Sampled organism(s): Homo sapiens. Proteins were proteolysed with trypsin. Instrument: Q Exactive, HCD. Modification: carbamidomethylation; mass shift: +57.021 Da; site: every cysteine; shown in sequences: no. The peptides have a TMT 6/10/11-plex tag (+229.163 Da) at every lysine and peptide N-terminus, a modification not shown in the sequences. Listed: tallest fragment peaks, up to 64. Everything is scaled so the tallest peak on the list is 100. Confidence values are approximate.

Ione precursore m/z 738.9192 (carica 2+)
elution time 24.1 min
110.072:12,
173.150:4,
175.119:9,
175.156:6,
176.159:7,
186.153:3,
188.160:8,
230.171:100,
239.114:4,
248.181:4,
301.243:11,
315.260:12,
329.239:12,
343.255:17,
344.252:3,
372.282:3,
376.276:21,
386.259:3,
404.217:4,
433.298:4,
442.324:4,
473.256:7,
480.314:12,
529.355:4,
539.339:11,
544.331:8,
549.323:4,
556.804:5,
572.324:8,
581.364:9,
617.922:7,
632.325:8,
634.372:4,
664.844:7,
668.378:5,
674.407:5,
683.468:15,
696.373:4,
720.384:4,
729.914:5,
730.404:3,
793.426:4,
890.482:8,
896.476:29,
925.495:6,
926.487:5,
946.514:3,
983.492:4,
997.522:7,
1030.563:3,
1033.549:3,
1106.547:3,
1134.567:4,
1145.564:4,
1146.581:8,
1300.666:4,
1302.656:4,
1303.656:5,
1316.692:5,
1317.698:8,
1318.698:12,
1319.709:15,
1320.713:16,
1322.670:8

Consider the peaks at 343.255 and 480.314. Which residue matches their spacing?
gap=137.059; residue=histidine (H); residue mass=137.059

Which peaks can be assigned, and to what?
y1 (376.28), y2 (539.34), y3 (668.38), y5 (896.48), y6 (997.52), b1 (343.26), b2 (480.31), b3 (581.36), a1 (315.26), precursor-H2O 2+ (729.91), precursor-NH3 2+ (730.40), Imm-H (110.07), cleaved tag (230.17)

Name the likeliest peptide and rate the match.
1) IHTPMEYK (0.99)

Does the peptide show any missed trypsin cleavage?
Zero.

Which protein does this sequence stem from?
Isocitrate dehydrogenase [NAD] subunit beta, mitochondrial (IDH3B, O43837), residues 115 to 122.